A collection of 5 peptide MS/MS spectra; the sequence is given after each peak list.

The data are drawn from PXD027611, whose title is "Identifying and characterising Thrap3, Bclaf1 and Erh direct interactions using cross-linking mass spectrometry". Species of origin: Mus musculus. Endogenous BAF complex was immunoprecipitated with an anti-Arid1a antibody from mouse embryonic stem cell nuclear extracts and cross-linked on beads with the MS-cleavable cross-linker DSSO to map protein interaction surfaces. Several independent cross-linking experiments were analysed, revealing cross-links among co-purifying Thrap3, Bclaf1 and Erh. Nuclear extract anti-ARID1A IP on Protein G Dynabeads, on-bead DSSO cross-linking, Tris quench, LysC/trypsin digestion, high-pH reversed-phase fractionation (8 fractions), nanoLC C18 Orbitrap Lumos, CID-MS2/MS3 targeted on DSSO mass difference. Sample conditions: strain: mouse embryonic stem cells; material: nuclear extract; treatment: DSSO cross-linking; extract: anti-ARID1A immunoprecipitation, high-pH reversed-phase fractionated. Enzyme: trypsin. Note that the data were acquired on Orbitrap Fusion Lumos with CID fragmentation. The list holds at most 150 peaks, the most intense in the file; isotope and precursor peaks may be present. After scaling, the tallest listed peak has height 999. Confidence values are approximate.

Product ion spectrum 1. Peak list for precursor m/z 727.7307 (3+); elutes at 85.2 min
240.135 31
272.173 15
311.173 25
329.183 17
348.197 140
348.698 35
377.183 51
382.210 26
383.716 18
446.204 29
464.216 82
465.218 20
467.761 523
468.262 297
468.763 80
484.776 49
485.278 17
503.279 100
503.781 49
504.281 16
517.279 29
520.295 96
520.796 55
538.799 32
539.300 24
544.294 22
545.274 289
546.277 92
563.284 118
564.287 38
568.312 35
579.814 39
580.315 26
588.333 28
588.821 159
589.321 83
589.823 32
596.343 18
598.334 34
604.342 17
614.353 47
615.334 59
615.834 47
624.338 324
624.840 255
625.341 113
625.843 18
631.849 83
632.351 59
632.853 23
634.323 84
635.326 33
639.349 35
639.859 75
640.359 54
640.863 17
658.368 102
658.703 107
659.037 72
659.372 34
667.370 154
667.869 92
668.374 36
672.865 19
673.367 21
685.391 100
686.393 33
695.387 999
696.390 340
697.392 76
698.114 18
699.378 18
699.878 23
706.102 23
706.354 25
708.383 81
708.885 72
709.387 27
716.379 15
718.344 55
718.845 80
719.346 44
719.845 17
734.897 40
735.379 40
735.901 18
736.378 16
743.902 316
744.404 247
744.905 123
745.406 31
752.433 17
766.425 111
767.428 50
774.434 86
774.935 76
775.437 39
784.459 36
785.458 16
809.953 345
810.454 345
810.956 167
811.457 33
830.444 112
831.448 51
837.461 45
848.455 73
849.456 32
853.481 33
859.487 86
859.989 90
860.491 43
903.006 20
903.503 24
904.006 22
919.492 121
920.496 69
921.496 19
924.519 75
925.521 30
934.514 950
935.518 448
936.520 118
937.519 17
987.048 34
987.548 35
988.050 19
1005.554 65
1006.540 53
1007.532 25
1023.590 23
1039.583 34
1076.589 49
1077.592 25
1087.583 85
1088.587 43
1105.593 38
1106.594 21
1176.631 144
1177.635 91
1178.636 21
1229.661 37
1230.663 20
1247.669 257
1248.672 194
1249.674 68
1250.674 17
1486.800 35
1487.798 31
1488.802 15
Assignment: [Gln->pyro-Glu]-QPPASVATLASVAAPAAPPASAPR (99%)
Interpreted peaks:
mz,ion
695.387,y7
934.514,y10
467.761,y10++
935.518,y10 isotope
809.953,y18++
810.454,y18++ isotope
696.390,y7 isotope
468.262,y10++ isotope
545.274,b6-H2O
1247.669,b14
1248.672,b14 isotope
810.956,y18++ 2nd isotope
667.370,y15++
1176.631,b13
348.197,y7++
919.492,b10
936.520,y10 2nd isotope
563.284,b6
830.444,b9-H2O
766.425,y8
658.368,y15-H2O++
503.279,y11++
667.869,y15++ isotope
546.277,b6-H2O isotope
1177.635,b13 isotope
859.989,y19++ isotope
774.434,y17++
859.487,y19++
1087.583,b12-H2O
634.323,b7
631.849,y14++
464.216,b5
468.763,y10++ 2nd isotope
774.935,y17++ isotope
697.392,y7 2nd isotope
848.455,b9
920.496,b10 isotope
1249.674,b14 2nd isotope
1005.554,y11
632.351,y14++ isotope
718.344,b8-NH3
377.183,b4
831.448,b9-H2O isotope
767.428,y8 isotope
1076.589,y12
503.781,y11++ isotope
837.461,y9
719.346,b8-NH3 isotope
860.491,y19++ 2nd isotope
1088.587,b12-H2O isotope
579.814,y13-NH3++
775.437,y17++ 2nd isotope
564.287,b6 isotope
1105.593,b12
1229.661,b14-H2O
668.374,y15++ 2nd isotope
348.698,y7++ isotope
987.548,y22++ isotope
1486.800,b17
987.048,y22++
598.334,y6
635.326,b7 isotope
811.457,y18++ 3rd isotope
538.799,y12++
849.456,b9 isotope
240.135,internal-AAP
1487.798,b17 isotope
446.204,b5-H2O
588.333,y13++
580.315,y13-NH3++ isotope
311.173,internal-AAPA
1077.592,a12
539.300,y12++ isotope
903.503,y20++ isotope
632.853,y14++ 2nd isotope
904.006,y20++ 2nd isotope
1178.636,b13 2nd isotope
1106.594,b12 isotope
903.006,y20++
1230.663,b14-H2O isotope
465.218,b5 isotope
988.050,y22++ 2nd isotope
921.496,b10 2nd isotope
383.716,y8++
329.183,internal-ASVA
1250.674,b14 3rd isotope
937.519,y10 3rd isotope
504.281,y11++ 2nd isotope
272.173,y2
1488.802,b17 2nd isotope

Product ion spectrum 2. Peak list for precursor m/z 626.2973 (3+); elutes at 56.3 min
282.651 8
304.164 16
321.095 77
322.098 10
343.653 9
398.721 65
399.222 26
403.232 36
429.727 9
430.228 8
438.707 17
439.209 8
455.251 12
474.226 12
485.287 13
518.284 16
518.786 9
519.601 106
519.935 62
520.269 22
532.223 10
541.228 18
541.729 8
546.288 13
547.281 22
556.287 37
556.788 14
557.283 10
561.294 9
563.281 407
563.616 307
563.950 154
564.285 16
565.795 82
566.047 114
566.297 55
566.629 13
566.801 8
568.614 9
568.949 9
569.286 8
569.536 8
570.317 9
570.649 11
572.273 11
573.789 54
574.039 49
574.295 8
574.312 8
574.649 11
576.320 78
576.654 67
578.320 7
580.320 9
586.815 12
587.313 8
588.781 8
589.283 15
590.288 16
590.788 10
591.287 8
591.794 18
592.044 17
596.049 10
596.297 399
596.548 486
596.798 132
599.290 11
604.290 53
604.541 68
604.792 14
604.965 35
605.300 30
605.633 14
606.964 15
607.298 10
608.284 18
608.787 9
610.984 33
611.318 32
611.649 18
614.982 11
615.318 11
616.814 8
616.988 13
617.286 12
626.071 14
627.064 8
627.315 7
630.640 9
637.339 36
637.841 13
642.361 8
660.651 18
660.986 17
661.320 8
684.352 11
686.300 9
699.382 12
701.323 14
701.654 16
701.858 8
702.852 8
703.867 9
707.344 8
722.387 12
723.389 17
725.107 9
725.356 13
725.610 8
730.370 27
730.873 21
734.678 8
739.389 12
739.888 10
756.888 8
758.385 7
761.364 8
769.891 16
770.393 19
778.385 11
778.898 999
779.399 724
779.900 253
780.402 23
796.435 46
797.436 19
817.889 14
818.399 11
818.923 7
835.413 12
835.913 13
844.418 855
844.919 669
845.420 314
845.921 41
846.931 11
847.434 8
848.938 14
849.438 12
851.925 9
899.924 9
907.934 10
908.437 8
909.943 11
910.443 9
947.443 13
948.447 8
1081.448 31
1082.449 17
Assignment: [Acetyl]-M[Oxidation]MPGETHPAAPGPADLAR (85%)
Interpreted peaks:
mz,ion
778.898,y16++
844.418,y17++
779.399,y16++ isotope
844.919,y17++ isotope
563.281,y17+++
845.420,y17++ 2nd isotope
563.616,y17+++ isotope
779.900,y16++ 2nd isotope
563.950,y17+++ 2nd isotope
519.601,y16+++
321.095,b2
398.721,y8++
519.935,y16+++ isotope
796.435,y8
845.921,y17++ 3rd isotope
637.339,y13++
604.965,p-CH4SO+++
1081.448,b10
605.300,p-CH4SO+++ isotope
730.370,y15++
399.222,y8++ isotope
780.402,y16++ 3rd isotope
520.269,y16+++ 2nd isotope
730.873,y15++ isotope
797.436,y8 isotope
770.393,y16-H2O++ isotope
541.228,b10++
1082.449,b10 isotope
518.284,y11++
564.285,y17+++ 3rd isotope
769.891,y16-H2O++
605.633,p-CH4SO+++ 2nd isotope
637.841,y13++ isotope
835.913,y17-H2O++ isotope
835.413,y17-H2O++
699.382,y7
586.815,y12++
322.098,b2 isotope
532.223,b10-H2O++
518.786,y11++ isotope
701.858,y14++
541.729,b10++ isotope
587.313,y12++ isotope
642.361,y6

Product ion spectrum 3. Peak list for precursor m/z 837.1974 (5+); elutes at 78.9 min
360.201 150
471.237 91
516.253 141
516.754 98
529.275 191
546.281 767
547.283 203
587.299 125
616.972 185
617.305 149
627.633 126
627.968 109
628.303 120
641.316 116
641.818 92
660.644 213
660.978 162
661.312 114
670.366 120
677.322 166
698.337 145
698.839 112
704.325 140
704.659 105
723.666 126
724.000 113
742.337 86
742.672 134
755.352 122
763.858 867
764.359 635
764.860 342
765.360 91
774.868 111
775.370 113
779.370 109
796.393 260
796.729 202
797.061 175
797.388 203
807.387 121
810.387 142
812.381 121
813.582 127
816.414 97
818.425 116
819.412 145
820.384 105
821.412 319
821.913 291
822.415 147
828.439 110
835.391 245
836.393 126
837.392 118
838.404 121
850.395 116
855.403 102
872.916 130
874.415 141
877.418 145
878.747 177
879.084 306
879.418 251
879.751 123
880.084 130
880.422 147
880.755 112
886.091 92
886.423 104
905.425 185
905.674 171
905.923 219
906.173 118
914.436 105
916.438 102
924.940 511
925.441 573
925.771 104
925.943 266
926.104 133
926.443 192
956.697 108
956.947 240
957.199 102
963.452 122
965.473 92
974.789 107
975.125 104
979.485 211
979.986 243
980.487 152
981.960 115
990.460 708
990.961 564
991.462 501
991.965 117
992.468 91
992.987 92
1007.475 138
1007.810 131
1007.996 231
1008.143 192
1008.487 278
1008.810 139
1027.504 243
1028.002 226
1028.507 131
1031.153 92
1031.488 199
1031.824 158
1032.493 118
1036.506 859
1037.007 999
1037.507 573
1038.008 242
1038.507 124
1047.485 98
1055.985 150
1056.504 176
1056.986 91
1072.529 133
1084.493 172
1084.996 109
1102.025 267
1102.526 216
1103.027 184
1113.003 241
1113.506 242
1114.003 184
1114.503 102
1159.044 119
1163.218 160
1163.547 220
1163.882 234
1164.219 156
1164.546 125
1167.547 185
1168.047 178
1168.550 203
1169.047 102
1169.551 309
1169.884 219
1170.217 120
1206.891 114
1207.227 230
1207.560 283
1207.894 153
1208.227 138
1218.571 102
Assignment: DRVSAPPGSSAQQNMPPQMMGGPIQASAEVAQQGTMWQGR (99%)
Interpreted peaks:
mz,ion
1037.007,y20++ isotope
763.858,b15++
1036.506,y20++
546.281,y4
990.460,b19++
764.359,b15++ isotope
925.441,b18++ isotope
1037.507,y20++ 2nd isotope
990.961,b19++ isotope
924.940,b18++
991.462,b19++ 2nd isotope
764.860,b15++ 2nd isotope
1102.025,y21++
925.943,b18++ 2nd isotope
835.391,y7
979.986,y18++ isotope
1027.504,y20-H2O++
1038.008,y20++ 3rd isotope
1113.506,b22++ isotope
1113.003,b22++
1007.996,y19++
1028.002,y20-H2O++ isotope
1102.526,y21++ isotope
979.485,y18++
1168.550,y22++ 2nd isotope
547.283,y4 isotope
926.443,b18++ 3rd isotope
529.275,b5
1167.547,y22++
1103.027,y21++ 2nd isotope
1114.003,b22++ 2nd isotope
1168.047,y22++ isotope
1084.493,b21++
677.322,y5
980.487,y18++ 2nd isotope
360.201,y3
1055.985,b20++
698.337,b14++
810.387,y15++
874.415,y16++
1028.507,y20-H2O++ 2nd isotope
836.393,y7 isotope
963.452,y8
812.381,b16++
1159.044,y22-NH3++
837.392,y7 2nd isotope
991.965,b19++ 3rd isotope
641.316,b13++
775.370,y14++ isotope
698.839,b14++ isotope
774.868,y14++
1084.996,b21++ isotope
1114.503,b22++ 3rd isotope
1169.047,y22++ 3rd isotope
641.818,b13++ isotope
765.360,b15++ 3rd isotope

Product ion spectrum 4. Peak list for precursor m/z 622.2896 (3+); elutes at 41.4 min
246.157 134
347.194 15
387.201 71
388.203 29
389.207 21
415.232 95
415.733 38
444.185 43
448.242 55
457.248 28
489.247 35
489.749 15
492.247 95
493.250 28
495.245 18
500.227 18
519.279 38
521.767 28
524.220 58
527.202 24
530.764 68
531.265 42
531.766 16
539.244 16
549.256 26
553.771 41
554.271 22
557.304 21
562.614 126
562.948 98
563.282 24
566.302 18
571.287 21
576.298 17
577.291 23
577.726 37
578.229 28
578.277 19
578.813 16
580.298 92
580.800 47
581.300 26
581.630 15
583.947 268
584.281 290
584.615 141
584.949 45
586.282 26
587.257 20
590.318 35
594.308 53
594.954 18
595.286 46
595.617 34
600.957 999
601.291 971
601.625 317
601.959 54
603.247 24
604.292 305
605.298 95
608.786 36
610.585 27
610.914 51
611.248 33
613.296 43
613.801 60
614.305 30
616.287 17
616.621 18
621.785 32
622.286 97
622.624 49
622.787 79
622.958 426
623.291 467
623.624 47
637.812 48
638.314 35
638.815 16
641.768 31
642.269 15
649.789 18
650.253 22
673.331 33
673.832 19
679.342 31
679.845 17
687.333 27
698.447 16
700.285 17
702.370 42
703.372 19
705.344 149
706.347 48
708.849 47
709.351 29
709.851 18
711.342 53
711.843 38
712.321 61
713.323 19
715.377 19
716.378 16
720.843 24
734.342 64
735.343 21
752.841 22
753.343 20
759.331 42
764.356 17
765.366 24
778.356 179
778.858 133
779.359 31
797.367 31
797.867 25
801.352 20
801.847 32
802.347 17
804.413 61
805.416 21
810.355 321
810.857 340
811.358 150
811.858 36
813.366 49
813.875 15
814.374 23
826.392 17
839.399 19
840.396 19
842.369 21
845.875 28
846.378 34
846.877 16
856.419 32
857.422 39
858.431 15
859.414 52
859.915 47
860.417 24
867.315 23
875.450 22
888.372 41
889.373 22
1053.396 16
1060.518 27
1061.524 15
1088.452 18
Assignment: DRGDSVEEAERM[Oxidation]VEAR (90%)
Interpreted peaks:
mz,ion
600.957,p-CH4SO+++
601.291,p-CH4SO+++ isotope
810.857,b14++ isotope
810.355,b14++
601.625,p-CH4SO+++ 2nd isotope
584.281,y15+++ isotope
583.947,y15+++
811.358,b14++ 2nd isotope
584.615,y15+++ 2nd isotope
246.157,y2
622.286,p+++
601.959,p-CH4SO+++ 3rd isotope
711.342,y12++
622.624,p+++ isotope
584.949,y15+++ 3rd isotope
444.185,b4
759.331,b7
888.372,b8
553.771,y9++
711.843,y12++ isotope
811.858,b14++ 3rd isotope
489.247,y8++
846.378,b15++ isotope
801.847,b14-NH3++
797.367,y14++
679.342,y12-CH4SO++
521.767,y9-CH4SO++
457.248,y8-CH4SO++
845.875,b15++
797.867,y14++ isotope
765.366,y14-CH4SO++
554.271,y9++ isotope
889.373,b8 isotope
557.304,y5-CH4SO
801.352,b14-H2O++
616.621,p-H2O+++ isotope
1088.452,b10
802.347,b14-NH3++ isotope
679.845,y12-CH4SO++ isotope
616.287,p-H2O+++
846.877,b15++ 2nd isotope
489.749,y8++ isotope

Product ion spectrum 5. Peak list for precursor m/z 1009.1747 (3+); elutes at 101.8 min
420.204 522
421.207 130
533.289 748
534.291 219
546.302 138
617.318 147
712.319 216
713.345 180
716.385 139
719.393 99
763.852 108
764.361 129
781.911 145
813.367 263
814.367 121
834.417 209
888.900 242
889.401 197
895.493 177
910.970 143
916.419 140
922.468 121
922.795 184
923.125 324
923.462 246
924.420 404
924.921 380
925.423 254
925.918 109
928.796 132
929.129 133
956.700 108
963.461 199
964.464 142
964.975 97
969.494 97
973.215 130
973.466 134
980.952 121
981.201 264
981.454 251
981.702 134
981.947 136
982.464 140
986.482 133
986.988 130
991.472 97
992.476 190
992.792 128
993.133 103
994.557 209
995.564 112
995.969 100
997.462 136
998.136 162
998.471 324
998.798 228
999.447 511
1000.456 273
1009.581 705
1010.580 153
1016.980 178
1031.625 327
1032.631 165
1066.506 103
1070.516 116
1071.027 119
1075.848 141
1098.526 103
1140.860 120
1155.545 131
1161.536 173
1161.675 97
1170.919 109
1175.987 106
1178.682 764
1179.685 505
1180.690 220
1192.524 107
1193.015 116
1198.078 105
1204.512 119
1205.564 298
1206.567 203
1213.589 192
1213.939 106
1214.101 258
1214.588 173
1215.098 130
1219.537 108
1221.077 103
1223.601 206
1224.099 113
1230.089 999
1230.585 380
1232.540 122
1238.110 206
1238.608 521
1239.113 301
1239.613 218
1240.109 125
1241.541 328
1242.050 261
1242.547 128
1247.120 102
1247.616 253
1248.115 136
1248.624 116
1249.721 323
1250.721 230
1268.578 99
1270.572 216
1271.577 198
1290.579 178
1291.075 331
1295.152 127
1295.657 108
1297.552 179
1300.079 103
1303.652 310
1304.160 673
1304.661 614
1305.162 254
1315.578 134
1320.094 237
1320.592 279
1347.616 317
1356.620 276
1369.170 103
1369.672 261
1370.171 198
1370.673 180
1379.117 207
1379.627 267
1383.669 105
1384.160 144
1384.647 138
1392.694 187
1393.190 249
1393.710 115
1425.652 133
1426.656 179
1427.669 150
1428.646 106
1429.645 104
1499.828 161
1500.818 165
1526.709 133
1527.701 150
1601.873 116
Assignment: ELPAGINSIVAIASYTGYNQEDSVIMNR (99%)
Interpreted peaks:
mz,ion
1178.682,b12
533.289,y4
420.204,y3
1179.685,b12 isotope
924.420,y16++
924.921,y16++ isotope
1249.721,b13
1205.564,y10
925.423,y16++ 2nd isotope
888.900,y15++
1250.721,b13 isotope
1180.690,b12 2nd isotope
534.291,y4 isotope
994.557,b10
834.417,y7
1206.567,y10 isotope
963.461,y8
889.401,y15++ isotope
1426.656,y12 isotope
895.493,b9
1500.818,b15 isotope
1499.828,b15
1427.669,y12 2nd isotope
1527.701,y13 isotope
1384.160,y26-NH3++ isotope
964.464,y8 isotope
1526.709,y13
1425.652,y12
421.207,y3 isotope
995.564,b10 isotope
925.918,y16++ 3rd isotope
763.852,y13++
1383.669,y26-NH3++
719.393,y6